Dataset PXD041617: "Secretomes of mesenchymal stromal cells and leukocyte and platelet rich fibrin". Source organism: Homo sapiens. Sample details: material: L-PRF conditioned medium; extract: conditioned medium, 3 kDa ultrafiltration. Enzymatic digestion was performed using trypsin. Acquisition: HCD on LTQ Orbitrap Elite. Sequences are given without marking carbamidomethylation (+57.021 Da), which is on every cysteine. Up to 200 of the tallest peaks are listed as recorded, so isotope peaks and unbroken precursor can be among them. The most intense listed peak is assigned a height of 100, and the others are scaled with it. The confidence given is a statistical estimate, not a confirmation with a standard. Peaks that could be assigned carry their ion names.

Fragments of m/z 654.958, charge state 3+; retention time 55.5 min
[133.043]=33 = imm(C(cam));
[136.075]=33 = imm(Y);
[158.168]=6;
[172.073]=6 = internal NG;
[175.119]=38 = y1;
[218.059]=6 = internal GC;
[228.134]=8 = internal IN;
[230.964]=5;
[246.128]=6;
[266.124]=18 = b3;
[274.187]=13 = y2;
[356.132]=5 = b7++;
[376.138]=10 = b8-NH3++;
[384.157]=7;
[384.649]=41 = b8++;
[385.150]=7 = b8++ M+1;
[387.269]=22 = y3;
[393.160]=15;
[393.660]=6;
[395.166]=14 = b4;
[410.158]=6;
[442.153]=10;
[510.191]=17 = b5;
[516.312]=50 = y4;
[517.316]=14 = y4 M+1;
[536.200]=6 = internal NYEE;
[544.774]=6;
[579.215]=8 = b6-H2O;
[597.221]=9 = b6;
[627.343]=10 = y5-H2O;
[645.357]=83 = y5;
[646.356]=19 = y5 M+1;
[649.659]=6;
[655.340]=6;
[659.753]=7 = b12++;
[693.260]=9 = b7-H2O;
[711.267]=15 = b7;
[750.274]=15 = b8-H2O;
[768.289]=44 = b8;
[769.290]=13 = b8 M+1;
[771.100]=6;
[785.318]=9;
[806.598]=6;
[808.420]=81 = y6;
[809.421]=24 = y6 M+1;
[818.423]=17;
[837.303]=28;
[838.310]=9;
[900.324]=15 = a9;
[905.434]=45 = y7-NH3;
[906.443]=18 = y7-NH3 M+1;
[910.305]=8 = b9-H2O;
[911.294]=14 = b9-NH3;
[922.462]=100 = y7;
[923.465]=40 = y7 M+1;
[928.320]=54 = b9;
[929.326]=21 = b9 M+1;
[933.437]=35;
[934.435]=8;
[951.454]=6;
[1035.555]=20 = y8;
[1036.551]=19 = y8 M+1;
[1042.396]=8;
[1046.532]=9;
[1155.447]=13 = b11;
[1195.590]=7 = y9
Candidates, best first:
#1 AGHEDSNGCINYEELVR 99%
Modifications: only the fixed ones
Formula: C80H123N25O31S
Monoisotopic mass: 1961.8538 Da
Species: Homo sapiens
Peptide ends: one end was not made by the enzyme
Order taken from the database: A1-H3